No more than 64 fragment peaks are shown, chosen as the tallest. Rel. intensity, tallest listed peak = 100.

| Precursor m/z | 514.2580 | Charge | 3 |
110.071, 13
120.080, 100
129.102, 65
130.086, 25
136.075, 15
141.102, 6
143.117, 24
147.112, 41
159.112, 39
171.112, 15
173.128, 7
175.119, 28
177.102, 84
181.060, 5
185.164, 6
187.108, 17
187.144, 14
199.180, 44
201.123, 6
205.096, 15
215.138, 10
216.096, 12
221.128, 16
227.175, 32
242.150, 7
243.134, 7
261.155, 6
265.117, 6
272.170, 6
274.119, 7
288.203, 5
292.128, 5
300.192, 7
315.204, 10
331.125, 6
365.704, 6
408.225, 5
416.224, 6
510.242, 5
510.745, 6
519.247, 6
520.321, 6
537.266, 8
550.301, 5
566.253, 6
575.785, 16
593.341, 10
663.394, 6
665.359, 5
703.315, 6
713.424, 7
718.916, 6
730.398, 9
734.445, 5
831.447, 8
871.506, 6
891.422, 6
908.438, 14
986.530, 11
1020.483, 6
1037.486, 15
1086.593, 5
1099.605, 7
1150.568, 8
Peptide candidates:
- GFSVLENEKEFNK (99%)
Chemical formula: C69H105N17O23; Monoisotopic mass: 1539.7569 Da; Error: -3.1 ppm; Backbone bonds with an ion: 10 of 12; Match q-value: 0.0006; Order not shown by the fragments: G1-F2, N7-E8
Assignments: 120.080 -> Imm-F, 177.102 -> a2, 129.102 -> y1-H2O, 147.112 -> y1, 159.112 -> int. SV-CO, 130.086 -> y1-NH3, 187.108 -> int. SV, 575.785 -> y9++, 205.096 -> b2, 1037.486 -> y8, 908.438 -> y7, 215.138 -> int. LE-CO, 537.266 -> y4, 1150.568 -> y9, 243.134 -> int. LE, 274.119 -> b3-H2O, 300.192 -> int. SVL, 519.247 -> y8++, 261.155 -> y2, 510.745 -> y8-H2O++ isotope, 891.422 -> y7-NH3, 292.128 -> b3, 510.242 -> y8-H2O++, 665.359 -> y5, 408.225 -> y3

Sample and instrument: Proteins were subjected to digestion with trypsin. Instrument: Orbitrap Exploris 480 (fragmentation by HCD).